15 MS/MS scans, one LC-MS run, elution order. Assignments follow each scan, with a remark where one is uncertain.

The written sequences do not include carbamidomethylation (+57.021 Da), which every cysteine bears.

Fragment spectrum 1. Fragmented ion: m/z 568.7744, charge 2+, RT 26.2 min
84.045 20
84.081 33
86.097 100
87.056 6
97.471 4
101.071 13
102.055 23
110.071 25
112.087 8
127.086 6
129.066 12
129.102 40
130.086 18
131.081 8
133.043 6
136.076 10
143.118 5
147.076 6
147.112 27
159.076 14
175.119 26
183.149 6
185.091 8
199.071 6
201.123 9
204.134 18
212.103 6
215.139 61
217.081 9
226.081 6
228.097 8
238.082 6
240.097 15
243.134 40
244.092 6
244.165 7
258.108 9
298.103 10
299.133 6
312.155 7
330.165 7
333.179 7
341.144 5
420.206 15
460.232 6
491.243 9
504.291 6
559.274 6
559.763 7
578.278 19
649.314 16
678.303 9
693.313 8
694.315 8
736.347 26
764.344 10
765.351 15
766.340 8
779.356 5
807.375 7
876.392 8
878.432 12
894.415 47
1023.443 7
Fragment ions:
- 84.045: imm(E-H2O)
- 84.081: imm(K-NH3)
- 86.097: imm(L/I)
- 102.055: imm(E)
- 129.102: y1-H2O
- 130.086: y1-NH3
- 131.081: int(SA-CO)
- 147.112: y1
- 159.076: int(SA)
- 199.071: int(ES-H2O)
- 204.134: y2
- 215.139: a2
- 217.081: int(ES)
- 243.134: b2
- 312.155: b3-H2O
- 330.165: b3
- 333.179: y3
- 420.206: y4
- 491.243: y5
- 559.274: b6
- 559.763: p-H2O++
- 578.278: y6
- 649.314: y7
- 736.347: y8
- 807.375: y9
- 876.392: y10-H2O
- 894.415: y10
- 1023.443: y11
Shortlist:
1. LESASASASEGK - almost certain
Bonds covered: 11 of 11 | Order not fixed by the main ion series: none

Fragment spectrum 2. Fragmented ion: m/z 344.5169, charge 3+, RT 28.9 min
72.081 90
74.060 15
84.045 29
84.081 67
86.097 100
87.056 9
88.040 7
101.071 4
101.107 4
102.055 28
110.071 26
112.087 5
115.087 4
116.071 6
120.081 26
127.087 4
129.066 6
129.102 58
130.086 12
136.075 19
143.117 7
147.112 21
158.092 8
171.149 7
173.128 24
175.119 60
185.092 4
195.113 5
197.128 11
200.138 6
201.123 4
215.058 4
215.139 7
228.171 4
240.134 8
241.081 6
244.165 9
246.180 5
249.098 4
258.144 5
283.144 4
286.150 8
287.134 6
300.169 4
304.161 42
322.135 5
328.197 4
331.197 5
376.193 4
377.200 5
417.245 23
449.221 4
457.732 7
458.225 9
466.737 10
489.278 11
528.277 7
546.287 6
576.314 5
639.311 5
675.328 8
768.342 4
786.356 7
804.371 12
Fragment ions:
- 72.081: imm(V)
- 84.045: imm(E-H2O)
- 84.081: imm(K-NH3)
- 86.097: imm(L/I)
- 101.107: imm(K)
- 102.055: imm(E)
- 112.087: imm(R-NH3)
- 158.092: y1-NH3
- 175.119: y1
- 228.171: b2
- 240.134: int(KE-H2O)
- 258.144: int(KE)
- 286.150: y2-H2O
- 287.134: y2-NH3
- 304.161: y2
- 417.245: y3
- 457.732: y7-H2O++
- 458.225: y7-NH3++
- 466.737: y7++
- 528.277: y4-H2O
- 546.287: y4
- 675.328: y5
- 786.356: y6-H2O
- 804.371: y6
Shortlist:
1. VKEEEIER - almost certain
Bonds covered: 7 of 7 | Order not fixed by the main ion series: none

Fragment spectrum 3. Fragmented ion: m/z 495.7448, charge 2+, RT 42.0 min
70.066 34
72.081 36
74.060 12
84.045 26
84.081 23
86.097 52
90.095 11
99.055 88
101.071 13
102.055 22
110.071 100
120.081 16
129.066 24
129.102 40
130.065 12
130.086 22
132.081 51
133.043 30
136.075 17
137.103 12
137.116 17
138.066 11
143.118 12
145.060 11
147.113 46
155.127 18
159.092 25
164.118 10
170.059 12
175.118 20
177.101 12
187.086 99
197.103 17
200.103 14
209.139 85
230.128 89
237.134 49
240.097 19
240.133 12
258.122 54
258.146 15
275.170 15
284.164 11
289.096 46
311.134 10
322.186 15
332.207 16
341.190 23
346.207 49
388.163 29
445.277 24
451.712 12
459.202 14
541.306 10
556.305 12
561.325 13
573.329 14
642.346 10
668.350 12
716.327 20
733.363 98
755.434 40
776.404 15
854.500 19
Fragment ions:
- 72.081: imm(V)
- 84.045: imm(Q-NH3)
- 84.081: imm(K-NH3)
- 101.071: imm(Q)
- 129.102: y1-H2O
- 130.086: y1-NH3
- 133.043: imm(C(cam))
- 147.113: y1
- 159.092: imm(W)
- 230.128: a2
- 258.122: b2
- 258.146: y2-NH3
- 275.170: y2
- 346.207: y3
- 388.163: int(CQV)
- 445.277: y4
- 451.712: y7-NH3++
- 459.202: int(CQVA)
- 556.305: y5-NH3
- 573.329: y5
- 733.363: y6
Shortlist:
1. AWCQVAQK - almost certain
Bonds covered: 6 of 7 | Order not fixed by the main ion series: A1-W2

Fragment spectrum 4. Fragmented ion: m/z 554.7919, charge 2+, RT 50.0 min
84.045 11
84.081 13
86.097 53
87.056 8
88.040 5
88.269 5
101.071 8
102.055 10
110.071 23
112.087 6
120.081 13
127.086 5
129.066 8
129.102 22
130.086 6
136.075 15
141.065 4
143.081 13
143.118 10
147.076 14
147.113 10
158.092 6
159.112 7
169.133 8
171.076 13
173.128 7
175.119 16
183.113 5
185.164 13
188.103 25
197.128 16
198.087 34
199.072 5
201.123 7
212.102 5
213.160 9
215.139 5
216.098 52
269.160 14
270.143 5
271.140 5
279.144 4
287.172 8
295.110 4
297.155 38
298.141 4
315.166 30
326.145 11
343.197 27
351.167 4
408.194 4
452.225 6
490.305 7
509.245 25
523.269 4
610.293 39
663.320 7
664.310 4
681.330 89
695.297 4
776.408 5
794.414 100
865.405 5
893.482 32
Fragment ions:
- 86.097: imm(L/I)
- 87.056: a1
- 112.087: imm(R-NH3)
- 136.075: imm(Y)
- 158.092: y1-NH3
- 173.128: int(TV-CO)
- 175.119: y1
- 183.113: int(TV-H2O)
- 185.164: int(VI-CO)
- 188.103: a2
- 198.087: b2-H2O
- 199.072: b2-NH3
- 201.123: int(TV)
- 213.160: int(VI)
- 216.098: b2
- 287.172: a3
- 297.155: b3-H2O
- 298.141: b3-NH3
- 315.166: b3
- 343.197: int(IATG)
- 452.225: y4
- 509.245: y5
- 610.293: y6
- 663.320: y7-H2O
- 664.310: y7-NH3
- 681.330: y7
- 776.408: y8-H2O
- 794.414: y8
- 893.482: y9
Shortlist:
1. NTVIATGGYGR - almost certain
Bonds covered: 7 of 10 | Order not fixed by the main ion series: N1-T2, G8-G10

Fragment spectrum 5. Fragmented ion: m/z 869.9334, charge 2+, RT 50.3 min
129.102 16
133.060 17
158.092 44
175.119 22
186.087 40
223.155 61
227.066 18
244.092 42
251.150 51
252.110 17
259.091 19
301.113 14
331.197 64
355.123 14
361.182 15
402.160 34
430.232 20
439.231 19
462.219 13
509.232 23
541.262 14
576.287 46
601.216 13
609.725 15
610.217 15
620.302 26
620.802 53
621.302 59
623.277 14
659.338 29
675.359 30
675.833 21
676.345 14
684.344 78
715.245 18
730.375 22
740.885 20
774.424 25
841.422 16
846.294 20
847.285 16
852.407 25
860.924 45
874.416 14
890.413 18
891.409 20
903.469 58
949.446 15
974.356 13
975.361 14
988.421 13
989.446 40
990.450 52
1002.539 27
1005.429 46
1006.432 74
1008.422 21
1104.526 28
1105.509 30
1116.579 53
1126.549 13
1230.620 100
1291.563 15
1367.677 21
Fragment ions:
- 158.092: y1-NH3
- 175.119: y1
- 259.091: b2
- 439.231: y3
- 509.232: b4
- 576.287: y4
- 623.277: b5
- 675.359: y5
- 675.833: y11-NH3++
- 684.344: y11++
- 740.885: y12++
- 774.424: y6
- 860.924: p-H2O++
- 903.469: y7
- 1002.539: y8
- 1116.579: y9
- 1230.620: y10
- 1367.677: y11
Shortlist:
1. EEIHNNVEVVHTYR - almost certain
Bonds covered: 11 of 13 | Order not fixed by the main ion series: T12-Y13

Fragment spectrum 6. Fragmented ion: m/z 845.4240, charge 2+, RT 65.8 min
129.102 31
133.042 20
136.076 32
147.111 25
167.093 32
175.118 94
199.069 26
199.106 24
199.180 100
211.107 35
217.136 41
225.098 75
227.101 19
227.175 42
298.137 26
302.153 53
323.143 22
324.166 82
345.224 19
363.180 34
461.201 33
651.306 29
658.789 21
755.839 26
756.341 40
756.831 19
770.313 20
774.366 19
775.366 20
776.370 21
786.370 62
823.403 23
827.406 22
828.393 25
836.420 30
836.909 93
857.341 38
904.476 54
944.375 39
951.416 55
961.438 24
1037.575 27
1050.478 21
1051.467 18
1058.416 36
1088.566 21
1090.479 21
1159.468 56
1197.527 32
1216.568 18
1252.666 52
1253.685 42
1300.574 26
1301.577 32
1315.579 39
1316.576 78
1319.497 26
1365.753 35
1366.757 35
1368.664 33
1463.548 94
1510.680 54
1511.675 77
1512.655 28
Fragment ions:
- 175.118: y1
- 345.224: y3
- 786.370: b7
- 836.420: p-H2O++
- 836.909: p-NH3++
- 904.476: y8
- 1216.568: b11
Shortlist:
1. RDVQATDTSIEELGR - highly likely
Bonds covered: 4 of 14 | Order not fixed by the main ion series: R1-D7, T8-E11, L13-G14

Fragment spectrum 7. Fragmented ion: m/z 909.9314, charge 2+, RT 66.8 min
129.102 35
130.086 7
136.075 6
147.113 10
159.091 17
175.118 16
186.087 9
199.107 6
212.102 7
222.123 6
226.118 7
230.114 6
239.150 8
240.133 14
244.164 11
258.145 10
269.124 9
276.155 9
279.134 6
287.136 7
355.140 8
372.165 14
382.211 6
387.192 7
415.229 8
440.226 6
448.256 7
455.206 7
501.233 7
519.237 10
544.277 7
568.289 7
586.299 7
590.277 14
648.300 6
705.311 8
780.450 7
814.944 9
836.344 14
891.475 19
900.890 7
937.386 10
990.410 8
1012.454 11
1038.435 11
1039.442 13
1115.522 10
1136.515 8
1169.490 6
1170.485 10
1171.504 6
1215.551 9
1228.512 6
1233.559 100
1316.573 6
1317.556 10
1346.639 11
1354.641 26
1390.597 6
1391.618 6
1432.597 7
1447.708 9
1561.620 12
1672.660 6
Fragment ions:
- 129.102: y1-H2O
- 130.086: y1-NH3
- 147.113: y1
- 159.091: imm(W)
- 244.164: y2
- 269.124: int(GNP)
- 287.136: int(GQT)
- 355.140: b3-NH3
- 372.165: b3
- 415.229: y4
- 455.206: b4-H2O
- 544.277: y5
- 568.289: b5-H2O
- 586.299: b5
- 1136.515: y11
- 1215.551: y12-H2O
- 1233.559: y12
- 1346.639: y13
- 1447.708: y14
Shortlist:
1. WGQTLPTTSSTDEGNPK - almost certain
Bonds covered: 8 of 16 | Order not fixed by the main ion series: W1-Q3, T7-D12, G14-N15
Another precursor seems to contribute: KQEDFMTTMDANEEK (2+, m/z 908.89): y2 276.155, b4 501.233, y4 519.237, y5 590.277, b5 648.300, y7 836.344, y8 937.386, y9 1038.435

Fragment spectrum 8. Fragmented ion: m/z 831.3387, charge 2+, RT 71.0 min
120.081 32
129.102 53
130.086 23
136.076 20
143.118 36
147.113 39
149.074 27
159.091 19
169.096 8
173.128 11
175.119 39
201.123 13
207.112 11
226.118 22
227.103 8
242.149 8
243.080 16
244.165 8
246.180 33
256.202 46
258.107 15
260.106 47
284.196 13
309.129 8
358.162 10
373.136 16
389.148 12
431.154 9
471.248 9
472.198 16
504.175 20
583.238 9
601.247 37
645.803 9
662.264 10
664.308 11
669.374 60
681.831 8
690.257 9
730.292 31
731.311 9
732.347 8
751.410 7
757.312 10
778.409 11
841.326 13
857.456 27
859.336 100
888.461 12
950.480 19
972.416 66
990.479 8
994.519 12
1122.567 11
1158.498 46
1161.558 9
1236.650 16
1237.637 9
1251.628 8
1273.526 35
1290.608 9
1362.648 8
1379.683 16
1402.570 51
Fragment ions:
- 159.091: imm(W)
- 175.119: y1
- 243.080: b2-NH3
- 258.107: int(QE)
- 260.106: b2
- 373.136: int(QED)
- 389.148: b3
- 431.154: int(EDW)
- 504.175: b4
- 583.238: y4-H2O
- 601.247: y4
- 662.264: a5
- 690.257: b5
- 730.292: y5
- 841.326: y6-H2O
- 859.336: y6
- 972.416: y7
- 1158.498: y8
- 1273.526: y9
- 1402.570: y10
Shortlist:
1. MQEDWIEEECHR - almost certain
Bonds covered: 8 of 11 | Order not fixed by the main ion series: M1-Q2, E9-H11

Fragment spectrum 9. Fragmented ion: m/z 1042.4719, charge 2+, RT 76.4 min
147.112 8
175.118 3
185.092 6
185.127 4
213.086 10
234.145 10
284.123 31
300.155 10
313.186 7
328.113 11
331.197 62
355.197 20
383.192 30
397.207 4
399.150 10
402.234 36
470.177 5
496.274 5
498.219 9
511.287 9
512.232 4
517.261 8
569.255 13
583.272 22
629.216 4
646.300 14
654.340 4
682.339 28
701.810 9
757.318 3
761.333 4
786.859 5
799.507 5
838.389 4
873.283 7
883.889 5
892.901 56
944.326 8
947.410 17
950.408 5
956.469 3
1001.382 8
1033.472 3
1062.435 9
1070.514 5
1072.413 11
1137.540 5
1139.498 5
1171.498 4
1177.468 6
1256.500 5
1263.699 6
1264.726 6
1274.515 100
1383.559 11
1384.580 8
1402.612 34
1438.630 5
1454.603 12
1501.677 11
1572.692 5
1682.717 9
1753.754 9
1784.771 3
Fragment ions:
- 147.112: y1
- 185.092: int(PS)
- 185.127: b2
- 213.086: int(DP)
- 234.145: y2
- 284.123: int(ADP)
- 300.155: b3
- 313.186: y3-H2O
- 328.113: int(DPD)
- 331.197: y3
- 383.192: int(PDAV)
- 397.207: b4
- 399.150: int(ADPD)
- 402.234: y4
- 511.287: int(PDAVK)
- 512.232: b5
- 517.261: y5
- 583.272: b6
- 629.216: int(PDDWD)
- 646.300: y6
- 654.340: a7
- 682.339: b7
- 701.810: y12++
- 761.333: y7
- 786.859: y14++
- 883.889: y16-H2O++
- 892.901: y16++
- 947.410: y8
- 950.408: y17++
- 1033.472: p-H2O++
- 1062.435: y9
- 1137.540: b11
- 1177.468: y10
- 1256.500: y11-H2O
- 1274.515: y11
- 1402.612: y12
- 1501.677: y13
- 1682.717: b15
- 1753.754: b16
Shortlist:
1. IADPDAVKPDDWDEDAPSK - almost certain
Bonds covered: 17 of 18 | Order not fixed by the main ion series: I1-A2

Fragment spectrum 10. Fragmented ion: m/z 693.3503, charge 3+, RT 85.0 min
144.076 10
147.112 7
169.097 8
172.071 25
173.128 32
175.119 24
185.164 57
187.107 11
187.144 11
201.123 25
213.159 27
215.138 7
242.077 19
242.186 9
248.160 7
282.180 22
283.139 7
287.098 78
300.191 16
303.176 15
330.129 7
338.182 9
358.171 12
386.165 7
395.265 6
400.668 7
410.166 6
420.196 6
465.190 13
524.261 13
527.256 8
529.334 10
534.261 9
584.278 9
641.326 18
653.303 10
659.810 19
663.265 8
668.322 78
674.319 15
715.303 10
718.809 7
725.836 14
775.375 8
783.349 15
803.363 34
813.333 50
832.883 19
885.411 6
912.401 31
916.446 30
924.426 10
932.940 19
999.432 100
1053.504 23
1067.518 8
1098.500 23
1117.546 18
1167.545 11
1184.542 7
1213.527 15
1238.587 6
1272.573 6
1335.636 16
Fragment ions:
- 169.097: int(PA)
- 173.128: int(LS-CO)
- 175.119: y1
- 185.164: a2
- 201.123: int(LS)
- 213.159: b2
- 282.180: b3-H2O
- 283.139: int(PAN)
- 300.191: b3
- 303.176: y2
- 330.129: int(VDD)
- 386.165: int(QEQ)
- 395.265: b4-H2O
- 420.196: int(PANH)
- 527.256: y8++
- 584.278: y9++
- 659.810: y11-NH3++
- 668.322: y11++
- 674.319: y5
- 725.836: y12++
- 783.349: y13++
- 803.363: y6
- 832.883: y14++
- 916.446: y7
- 924.426: y16-NH3++
- 932.940: y16++
- 1053.504: y8
- 1167.545: y9
- 1238.587: y10
- 1335.636: y11
Shortlist:
1. VLSLVDDPANHIENQEQR with an M+1 precursor - highly likely
Bonds covered: 14 of 17 | Order not fixed by the main ion series: V1-L2, N14-E16

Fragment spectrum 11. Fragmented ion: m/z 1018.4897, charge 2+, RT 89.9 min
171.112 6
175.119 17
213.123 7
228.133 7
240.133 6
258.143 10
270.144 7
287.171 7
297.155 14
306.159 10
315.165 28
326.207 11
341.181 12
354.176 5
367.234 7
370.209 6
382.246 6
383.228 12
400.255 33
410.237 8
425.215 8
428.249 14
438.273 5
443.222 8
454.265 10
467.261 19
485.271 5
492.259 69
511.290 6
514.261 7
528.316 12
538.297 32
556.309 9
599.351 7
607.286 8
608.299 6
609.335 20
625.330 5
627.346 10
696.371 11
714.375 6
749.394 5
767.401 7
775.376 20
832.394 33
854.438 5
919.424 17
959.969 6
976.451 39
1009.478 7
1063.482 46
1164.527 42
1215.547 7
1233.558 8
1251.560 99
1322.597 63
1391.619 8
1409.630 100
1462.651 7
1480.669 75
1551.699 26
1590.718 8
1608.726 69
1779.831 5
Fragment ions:
- 171.112: int(GL)
- 175.119: y1
- 228.133: int(GLG)
- 240.133: b3-H2O
- 258.143: b3
- 287.171: a4
- 297.155: b4-H2O
- 306.159: y2
- 315.165: b4
- 400.255: a5
- 410.237: b5-H2O
- 428.249: b5
- 467.261: b6-H2O
- 485.271: b6
- 492.259: y4
- 528.316: a7
- 538.297: b7-H2O
- 556.309: b7
- 599.351: a8
- 607.286: y5
- 609.335: b8-H2O
- 627.346: b8
- 696.371: b9-H2O
- 714.375: b9
- 767.401: b10-H2O
- 775.376: y7
- 832.394: y8
- 854.438: b11-H2O
- 919.424: y9
- 976.451: y10
- 1009.478: p-H2O++
- 1063.482: y11
- 1164.527: y12
- 1233.558: y13-H2O
- 1251.560: y13
- 1322.597: y14
- 1391.619: y15-H2O
- 1409.630: y15
- 1462.651: y16-H2O
- 1480.669: y16
- 1551.699: y17
- 1590.718: y18-H2O
- 1608.726: y18
Shortlist:
1. SGLGLGAASASTSGSGPADSVMR - almost certain
Bonds covered: 18 of 22 | Order not fixed by the main ion series: S1-L3, P17-A18, S20-V21

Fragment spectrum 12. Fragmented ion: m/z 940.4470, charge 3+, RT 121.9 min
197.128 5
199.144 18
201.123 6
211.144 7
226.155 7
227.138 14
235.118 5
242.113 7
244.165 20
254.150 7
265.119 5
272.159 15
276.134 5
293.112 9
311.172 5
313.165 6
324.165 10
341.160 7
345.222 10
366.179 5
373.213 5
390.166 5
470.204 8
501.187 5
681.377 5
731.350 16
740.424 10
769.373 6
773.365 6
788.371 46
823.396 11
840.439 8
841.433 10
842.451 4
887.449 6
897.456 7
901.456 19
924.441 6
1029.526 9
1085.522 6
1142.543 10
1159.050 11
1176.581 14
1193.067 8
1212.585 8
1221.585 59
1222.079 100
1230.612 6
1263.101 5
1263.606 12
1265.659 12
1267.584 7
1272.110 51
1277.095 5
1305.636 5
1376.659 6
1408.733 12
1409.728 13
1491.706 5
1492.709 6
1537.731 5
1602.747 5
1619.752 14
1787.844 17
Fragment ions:
- 254.150: int(TGI-H2O)
- 265.119: a2
- 272.159: int(TGI)
- 293.112: b2
- 366.179: int(DHI)
- 390.166: b3
- 681.377: y6
- 897.456: y8
- 1159.050: y22++
- 1221.585: b23-H2O++
- 1222.079: b23-H2O++ isotope
- 1265.659: y12
Shortlist:
1. YEPIPFSASMNESTPTGITDHIAQGR - about even

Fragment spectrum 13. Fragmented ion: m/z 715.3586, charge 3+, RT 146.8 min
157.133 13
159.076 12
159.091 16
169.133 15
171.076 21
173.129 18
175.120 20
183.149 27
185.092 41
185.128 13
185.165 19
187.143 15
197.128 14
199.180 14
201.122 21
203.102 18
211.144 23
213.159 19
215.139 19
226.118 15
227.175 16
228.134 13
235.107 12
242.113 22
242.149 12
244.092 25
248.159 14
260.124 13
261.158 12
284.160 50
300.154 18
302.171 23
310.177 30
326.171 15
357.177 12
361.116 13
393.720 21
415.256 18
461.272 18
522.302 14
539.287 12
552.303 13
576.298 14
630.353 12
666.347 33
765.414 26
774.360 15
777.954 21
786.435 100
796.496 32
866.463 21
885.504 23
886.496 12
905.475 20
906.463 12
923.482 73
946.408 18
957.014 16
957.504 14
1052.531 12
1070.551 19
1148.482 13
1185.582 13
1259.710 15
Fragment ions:
- 185.092: b2-H2O
- 203.102: b2
- 284.160: b3-H2O
- 300.154: int(LAD)
- 302.171: b3
- 310.177: y2
- 357.177: int(NEI)
- 361.116: int(DMN)
- 415.256: b4
- 552.303: y4
- 666.347: y5
- 765.414: y6
- 866.463: y7
- 905.475: y8-H2O
- 906.463: y8-NH3
- 923.482: y8
- 1070.551: y9
- 1185.582: y10
Shortlist:
1. TTVLLADMNDFGTVNEIYK - almost certain
Bonds covered: 11 of 18 | Order not fixed by the main ion series: L5-N9, E16-I17, Y18-K19

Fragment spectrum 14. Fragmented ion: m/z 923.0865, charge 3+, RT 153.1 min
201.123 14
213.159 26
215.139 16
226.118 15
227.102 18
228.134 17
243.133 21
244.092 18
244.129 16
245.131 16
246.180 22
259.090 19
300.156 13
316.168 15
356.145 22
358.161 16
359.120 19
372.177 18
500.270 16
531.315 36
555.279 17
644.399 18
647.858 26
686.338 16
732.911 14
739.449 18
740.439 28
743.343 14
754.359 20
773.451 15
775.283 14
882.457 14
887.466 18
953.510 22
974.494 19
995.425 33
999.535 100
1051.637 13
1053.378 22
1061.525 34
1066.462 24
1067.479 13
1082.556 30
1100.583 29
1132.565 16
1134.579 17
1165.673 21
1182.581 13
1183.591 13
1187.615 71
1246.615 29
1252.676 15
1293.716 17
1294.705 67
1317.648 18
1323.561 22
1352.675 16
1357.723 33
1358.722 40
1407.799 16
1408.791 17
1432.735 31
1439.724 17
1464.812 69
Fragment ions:
- 259.090: b2
- 372.177: b3
- 743.343: b6
- 995.425: y9
- 1066.462: y10
- 1323.561: y13
Shortlist:
1. EELEELFADAPSLGAEAGDTDMSIEK - about even

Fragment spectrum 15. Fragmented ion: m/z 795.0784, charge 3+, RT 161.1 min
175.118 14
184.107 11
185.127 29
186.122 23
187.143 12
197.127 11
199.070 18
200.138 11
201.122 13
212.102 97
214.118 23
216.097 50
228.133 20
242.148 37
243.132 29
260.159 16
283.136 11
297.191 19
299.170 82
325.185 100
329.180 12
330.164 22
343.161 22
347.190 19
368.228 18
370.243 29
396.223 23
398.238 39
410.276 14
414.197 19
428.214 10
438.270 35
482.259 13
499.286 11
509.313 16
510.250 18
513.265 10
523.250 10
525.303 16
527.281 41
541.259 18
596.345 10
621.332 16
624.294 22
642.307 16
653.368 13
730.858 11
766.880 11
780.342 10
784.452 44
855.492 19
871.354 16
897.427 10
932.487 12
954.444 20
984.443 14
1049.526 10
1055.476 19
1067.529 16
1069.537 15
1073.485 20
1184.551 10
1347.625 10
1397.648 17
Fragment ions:
- 185.127: b2
- 216.097: int(GTG)
- 242.148: y2-H2O
- 243.132: y2-NH3
- 260.159: y2
- 283.136: int(APN)
- 299.170: b3
- 325.185: int(PNI)
- 329.180: y3-H2O
- 330.164: y3-NH3
- 343.161: int(NVE)
- 347.190: y3
- 370.243: a4
- 396.223: int(LAPN)
- 398.238: b4
- 438.270: int(PNIL)
- 499.286: a5
- 510.250: b5-NH3
- 525.303: int(PNILS)
- 527.281: b5
- 541.259: int(PDGTGL)
- 784.452: y7
- 855.492: y8
- 897.427: b9
- 954.444: b10
- 1049.526: b11-H2O
- 1067.529: b11
Shortlist:
1. ALNVEPDGTGLTCSLAPNILSQL - almost certain
Bonds covered: 11 of 22 | Order not fixed by the main ion series: A1-L2, P6-T9, T12-L15, P17-L20, Q22-L23

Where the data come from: Derived from Mus musculus. Sample details: genotype: wild type. The sample was digested using trypsin. Instrument = Q Exactive Plus; fragmentation = HCD.